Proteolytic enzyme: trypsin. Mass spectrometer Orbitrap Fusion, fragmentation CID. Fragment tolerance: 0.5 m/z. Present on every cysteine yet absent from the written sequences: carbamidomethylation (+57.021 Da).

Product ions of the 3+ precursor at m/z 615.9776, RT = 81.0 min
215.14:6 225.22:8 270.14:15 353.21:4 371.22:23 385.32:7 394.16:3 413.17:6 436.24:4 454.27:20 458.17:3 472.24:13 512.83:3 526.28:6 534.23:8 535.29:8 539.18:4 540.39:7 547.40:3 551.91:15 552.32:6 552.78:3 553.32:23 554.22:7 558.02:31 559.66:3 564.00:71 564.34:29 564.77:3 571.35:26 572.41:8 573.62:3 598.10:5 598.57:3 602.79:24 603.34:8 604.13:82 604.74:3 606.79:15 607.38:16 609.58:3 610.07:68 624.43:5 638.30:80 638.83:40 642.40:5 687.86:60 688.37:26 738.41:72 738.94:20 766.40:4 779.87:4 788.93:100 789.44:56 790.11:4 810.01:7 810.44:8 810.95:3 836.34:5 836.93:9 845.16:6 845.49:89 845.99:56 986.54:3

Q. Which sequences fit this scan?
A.
1. GVLTTVACEQGGFLHTR - high, 99%

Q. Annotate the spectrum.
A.
413.17,y3 +HTR
526.28,y4 +L
602.79,y10²⁺
638.30,y11²⁺ +A
687.86,y12²⁺ +V
738.41,y13²⁺ +T
788.93,y14²⁺ +T
845.49,y15²⁺ +L
564.00,y15³⁺
270.14,b3 +GVL
371.22,b4 +T
472.24,b5 +T
571.35,b6 +V
642.40,b7 +A
353.21,b4-H2O
454.27,b5-H2O
553.32,b6-H2O
624.43,b7-H2O
610.07,precursor-H2O³⁺
554.22,b6-H2O+i
572.41,b6+i